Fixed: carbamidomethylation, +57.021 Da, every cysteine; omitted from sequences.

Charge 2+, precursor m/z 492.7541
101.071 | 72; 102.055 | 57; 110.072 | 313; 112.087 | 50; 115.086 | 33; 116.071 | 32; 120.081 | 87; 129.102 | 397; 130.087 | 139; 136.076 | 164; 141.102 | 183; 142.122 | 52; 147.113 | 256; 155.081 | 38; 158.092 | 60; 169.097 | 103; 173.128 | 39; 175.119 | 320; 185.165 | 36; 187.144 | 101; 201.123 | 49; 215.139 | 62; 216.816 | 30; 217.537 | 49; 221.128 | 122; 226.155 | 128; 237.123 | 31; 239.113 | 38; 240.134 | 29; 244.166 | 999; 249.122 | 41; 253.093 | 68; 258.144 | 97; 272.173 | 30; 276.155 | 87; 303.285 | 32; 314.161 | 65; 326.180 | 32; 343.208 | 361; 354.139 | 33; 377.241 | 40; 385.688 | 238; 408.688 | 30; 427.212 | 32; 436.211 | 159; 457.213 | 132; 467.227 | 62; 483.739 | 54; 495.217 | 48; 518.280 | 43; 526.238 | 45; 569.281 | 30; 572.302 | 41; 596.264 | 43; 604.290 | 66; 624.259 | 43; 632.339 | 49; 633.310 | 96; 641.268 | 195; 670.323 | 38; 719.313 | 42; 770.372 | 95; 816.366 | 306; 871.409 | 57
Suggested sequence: ITHDIEEK
Confidence: 99%
PTMs: none
Elemental formula: C42H69N11O16
Calculated mass: 983.4924 Da
Share of listed intensity explained: 34%
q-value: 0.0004
Organism: Homo sapiens
Peptide ends: one end was not made by the enzyme
Assigned peaks:
- 102.055: immonium E
- 110.072: immonium H
- 129.102: y1-H2O
- 130.087: y1-NH3
- 147.113: y1
- 187.144: a2
- 215.139: b2
- 258.144: y2-H2O
- 276.155: y2
- 354.139: internal THD
- 385.688: y6(2+)
- 427.212: y7-H2O(2+)
- 436.211: y7(2+)
- 467.227: b4
- 495.217: internal HDIE
- 518.280: y4
- 633.310: y5
- 770.372: y6
- 871.409: y7

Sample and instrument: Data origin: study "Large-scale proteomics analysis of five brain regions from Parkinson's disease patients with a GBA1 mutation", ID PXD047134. Taxon: Homo sapiens. Sample details: material: brain tissue; clinical group: idiopathic Parkinson's disease. Protein digestion was performed with trypsin. Fragmentation by HCD; spectra measured on Q Exactive HF.